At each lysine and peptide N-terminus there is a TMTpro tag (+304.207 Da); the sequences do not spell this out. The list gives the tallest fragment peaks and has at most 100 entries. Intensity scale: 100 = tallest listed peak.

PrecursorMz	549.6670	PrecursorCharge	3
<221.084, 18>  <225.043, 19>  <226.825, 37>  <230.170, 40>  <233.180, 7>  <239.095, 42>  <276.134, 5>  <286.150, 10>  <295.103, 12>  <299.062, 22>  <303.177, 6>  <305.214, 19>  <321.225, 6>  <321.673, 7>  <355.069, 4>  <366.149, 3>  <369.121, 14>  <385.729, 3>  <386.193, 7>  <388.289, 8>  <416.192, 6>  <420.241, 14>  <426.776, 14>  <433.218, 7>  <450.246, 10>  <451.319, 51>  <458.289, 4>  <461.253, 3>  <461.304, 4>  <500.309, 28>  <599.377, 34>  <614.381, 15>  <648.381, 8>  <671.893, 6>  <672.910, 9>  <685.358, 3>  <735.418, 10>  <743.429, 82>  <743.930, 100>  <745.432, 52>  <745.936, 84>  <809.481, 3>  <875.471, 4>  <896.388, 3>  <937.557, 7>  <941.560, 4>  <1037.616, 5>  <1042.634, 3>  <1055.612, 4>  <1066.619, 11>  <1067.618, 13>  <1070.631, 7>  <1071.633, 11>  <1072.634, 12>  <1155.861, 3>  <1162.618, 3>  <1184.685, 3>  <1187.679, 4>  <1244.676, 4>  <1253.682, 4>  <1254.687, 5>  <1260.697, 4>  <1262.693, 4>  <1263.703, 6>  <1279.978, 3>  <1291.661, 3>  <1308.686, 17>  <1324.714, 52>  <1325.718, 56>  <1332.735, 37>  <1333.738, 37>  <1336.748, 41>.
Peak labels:
599.38 b5^2
500.31 b3^2
305.21 tag ion
614.38 y7^2
420.24 b1
426.78 b2^2
450.25 y3
286.15 y2-NH3
672.91 b6^2
648.38 y5
433.22 y3-NH3
303.18 y2
Hits:
1. DKFVVFQR (probable, 90%)
Modifications: only the fixed ones
Chemical formula: C65[13C]14H125N15[15N]4O18
Precursor error: -0.6 ppm
Bonds covered: 5 of 7
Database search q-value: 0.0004
From protein: Glucose-6-phosphate isomerase (pgi, Q6MPU9)
Position in protein: 297-304
Measured neutral mass: 1645.979 Da
Order not shown by the fragments: Q7-R8

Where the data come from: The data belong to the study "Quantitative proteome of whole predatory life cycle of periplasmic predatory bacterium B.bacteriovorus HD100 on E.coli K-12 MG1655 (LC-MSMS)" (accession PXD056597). The sample is from Bdellovibrio bacteriovorus HD100. The sample: strain: HD100 and K-12 MG1655; material: cell pellet; genotype: wild type; medium: Ca/HEPES buffer. The peptides result from digestion with trypsin. Which instrument? Orbitrap Fusion Lumos.